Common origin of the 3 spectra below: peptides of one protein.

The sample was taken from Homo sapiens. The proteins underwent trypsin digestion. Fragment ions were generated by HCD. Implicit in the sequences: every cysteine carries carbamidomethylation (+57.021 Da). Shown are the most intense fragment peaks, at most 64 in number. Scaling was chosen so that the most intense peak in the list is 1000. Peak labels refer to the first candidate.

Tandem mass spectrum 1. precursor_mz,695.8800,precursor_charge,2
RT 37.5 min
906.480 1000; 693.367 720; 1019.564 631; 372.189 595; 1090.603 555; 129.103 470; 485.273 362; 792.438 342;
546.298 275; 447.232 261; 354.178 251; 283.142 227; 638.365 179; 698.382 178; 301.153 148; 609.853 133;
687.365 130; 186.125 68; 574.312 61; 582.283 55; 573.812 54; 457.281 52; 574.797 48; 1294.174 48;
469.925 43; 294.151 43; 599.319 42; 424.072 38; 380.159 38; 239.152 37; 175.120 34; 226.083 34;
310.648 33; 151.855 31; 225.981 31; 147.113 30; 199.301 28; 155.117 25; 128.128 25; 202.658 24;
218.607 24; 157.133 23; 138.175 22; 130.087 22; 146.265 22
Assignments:
ion	m/z
y1	175.120
internal-GK	186.125
b3-18	283.142
b3	301.153
b4-18	354.178
b4	372.189
y4	447.232
a5	457.281
b5	485.273
y5	546.298
b6-17	582.283
b6	599.319
y11^2+	609.853
y12^2+	638.365
parent-17^2+	687.365
y6	693.367
b7	698.382
y7	792.438
y8	906.480
y9	1019.564
y10	1090.603
Sequence: DGKAINVFVSANR
Reliability: very strong, 99%

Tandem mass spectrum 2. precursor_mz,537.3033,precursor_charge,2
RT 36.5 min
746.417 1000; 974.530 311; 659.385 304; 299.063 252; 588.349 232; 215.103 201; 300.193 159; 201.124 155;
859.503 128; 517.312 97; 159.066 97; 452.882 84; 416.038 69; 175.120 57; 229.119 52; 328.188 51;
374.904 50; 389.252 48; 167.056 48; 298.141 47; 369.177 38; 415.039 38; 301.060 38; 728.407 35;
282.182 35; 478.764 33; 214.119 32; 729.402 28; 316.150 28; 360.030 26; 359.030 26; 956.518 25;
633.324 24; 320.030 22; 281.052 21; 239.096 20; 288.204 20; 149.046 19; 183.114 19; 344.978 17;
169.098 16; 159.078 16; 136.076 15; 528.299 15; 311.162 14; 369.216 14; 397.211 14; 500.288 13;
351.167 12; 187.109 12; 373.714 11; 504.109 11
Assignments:
ion	m/z
internal-SA	159.078
y1	175.120
internal-LS-18	183.114
a2	187.109
internal-LS	201.124
b2	215.103
internal-N(deam)L	229.119
y2	288.204
internal-N(deam)LS-18	298.141
a3	300.193
b3-17	311.162
internal-N(deam)LS	316.150
b3	328.188
y7^2+	373.714
y3	389.252
b4-18	397.211
y9-18^2+	478.764
y4-17	500.288
y4	517.312
parent-18^2+	528.299
y5	588.349
y6	659.385
y7-18	728.407
y7	746.417
y8	859.503
y9-18	956.518
y9	974.530
Sequence: VN(deam)LSAAQTLR
Reliability: very strong, 99%

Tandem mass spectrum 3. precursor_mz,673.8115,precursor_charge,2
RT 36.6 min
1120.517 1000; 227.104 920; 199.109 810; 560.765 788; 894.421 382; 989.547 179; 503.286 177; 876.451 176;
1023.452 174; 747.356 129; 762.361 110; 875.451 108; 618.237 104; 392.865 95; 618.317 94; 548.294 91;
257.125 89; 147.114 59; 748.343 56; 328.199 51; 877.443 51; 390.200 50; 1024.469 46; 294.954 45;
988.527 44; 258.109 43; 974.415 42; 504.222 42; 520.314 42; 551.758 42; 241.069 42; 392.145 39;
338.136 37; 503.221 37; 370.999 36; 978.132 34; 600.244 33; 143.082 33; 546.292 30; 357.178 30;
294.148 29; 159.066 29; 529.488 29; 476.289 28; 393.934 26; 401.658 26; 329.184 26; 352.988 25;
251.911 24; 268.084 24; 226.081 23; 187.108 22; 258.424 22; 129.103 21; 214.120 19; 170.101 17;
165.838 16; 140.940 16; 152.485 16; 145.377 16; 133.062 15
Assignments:
ion	m/z
y1-18	129.103
y1	147.114
a2	199.109
b2	227.104
internal-LNE	357.178
y3	390.200
internal-FQ(deam)D	392.145
y4	503.286
y9-18^2+	551.758
y9^2+	560.765
y5	618.317
y6	747.356
y7	894.421
y9	1120.517
Sequence: PEPEFQ(deam)DLNEK
Reliability: very strong, 99%

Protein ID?
Programmed cell death protein 10 (PDCD10, Q9BUL8).

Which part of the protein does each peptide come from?
VNLSAAQTLR (36-45), PEPEFQDLNEK (96-106), DGKAINVFVSANR (184-196).

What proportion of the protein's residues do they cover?
Coverage: 34 of 212 residues, 16%.